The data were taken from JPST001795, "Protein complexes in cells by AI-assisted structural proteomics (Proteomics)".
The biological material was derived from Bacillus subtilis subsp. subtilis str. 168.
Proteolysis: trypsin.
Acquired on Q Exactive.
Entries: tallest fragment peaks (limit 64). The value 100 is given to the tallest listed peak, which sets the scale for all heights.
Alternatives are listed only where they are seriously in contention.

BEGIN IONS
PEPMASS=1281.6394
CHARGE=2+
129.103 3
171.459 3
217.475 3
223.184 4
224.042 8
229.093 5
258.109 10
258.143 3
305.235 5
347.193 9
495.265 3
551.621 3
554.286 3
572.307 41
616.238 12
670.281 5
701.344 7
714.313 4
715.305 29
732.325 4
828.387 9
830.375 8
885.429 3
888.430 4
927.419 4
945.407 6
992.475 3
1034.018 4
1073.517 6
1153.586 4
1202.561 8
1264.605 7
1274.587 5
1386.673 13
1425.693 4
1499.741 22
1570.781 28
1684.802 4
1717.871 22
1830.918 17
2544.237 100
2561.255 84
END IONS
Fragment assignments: 347.193 y3; 572.307 y5; 701.344 y6; 830.375 y7; 945.407 y8; 1073.517 y9; 1202.561 y10; 1386.673 y12; 1499.741 y13; 1570.781 y14; 1717.871 y15; 1830.918 y16; 258.109 b2; 732.325 b6; 992.475 b8; 129.103 y1-18; 258.143 y2-18; 554.286 y5-18; 927.419 y8-18; 616.238 b5-17; 714.313 b6-18; 715.305 b6-17; 828.387 b7-17; 229.093 internal NN
Match: QEFNNVLFALLAEKDEEPQAEK (confident)
Modifications: none | Formula: C114H176N28O39 | Calculated mass: 2561.2649 Da | Matched intensity: 52% | Backbone bonds with an ion: 13 of 21 | Protein's organism: Bacillus subtilis